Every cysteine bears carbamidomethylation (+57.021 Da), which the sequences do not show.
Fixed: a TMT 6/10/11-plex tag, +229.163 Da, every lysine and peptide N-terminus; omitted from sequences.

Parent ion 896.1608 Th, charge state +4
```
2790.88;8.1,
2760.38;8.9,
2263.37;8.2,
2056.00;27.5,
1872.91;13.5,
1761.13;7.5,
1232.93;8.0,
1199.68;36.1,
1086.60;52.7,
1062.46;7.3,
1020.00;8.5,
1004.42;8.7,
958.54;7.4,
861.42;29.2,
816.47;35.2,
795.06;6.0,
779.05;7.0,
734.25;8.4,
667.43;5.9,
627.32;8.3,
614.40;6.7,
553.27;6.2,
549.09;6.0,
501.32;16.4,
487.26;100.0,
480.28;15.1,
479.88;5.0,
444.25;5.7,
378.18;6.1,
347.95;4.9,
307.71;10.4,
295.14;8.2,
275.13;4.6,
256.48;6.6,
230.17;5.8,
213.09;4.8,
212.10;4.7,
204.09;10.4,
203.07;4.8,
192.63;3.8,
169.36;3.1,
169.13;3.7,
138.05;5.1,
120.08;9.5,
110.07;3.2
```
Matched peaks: 110.07: Imm-H | 120.08: Imm-F | 203.07: internal-SD | 212.10: internal-PGG | 230.17: cleaved tag | 487.26: y5 | 501.32: b3 | 614.40: b4 | 816.47: b6 | 958.54: b8 | 1086.60: b9 | 1199.68: b10 | 2056.00: b17-H3PO4
Call: TVAISDAAQLPHDYCTT(+79.97)PGGTLFSTT(+79.97)PGGTR [20%] or TVAISDAAQLPHDYCTT(+79.97)PGGTLFS(+79.97)TTPGGTR [10%] or TVAISDAAQLPHDYCTTPGGTLFS(+79.97)TT(+79.97)PGGTR [10%] or TVAISDAAQLPHDYCT(+79.97)TPGGTLFSTT(+79.97)PGGTR [10%]

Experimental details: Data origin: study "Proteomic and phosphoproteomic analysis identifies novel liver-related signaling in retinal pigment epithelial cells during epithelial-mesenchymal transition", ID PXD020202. Origin (species): Homo sapiens. Urea lysis, reduction/alkylation, trypsin digestion, TMT 10-plex labelling, high-pH reversed-phase fractionation (24 global, 12 Fe3+-IMAC phospho fractions), nano C18 LC on Q Exactive, data-dependent HCD top 12. Sample conditions: strain: hiPSC-derived retinal pigment epithelium (from IMR-90 fibroblast iPSCs); material: cells. Proteolytic enzyme: trypsin. Acquired on Q Exactive. The peak lists were processed by MaxQuant, which moves fragments of known charge to their 1+ m/z.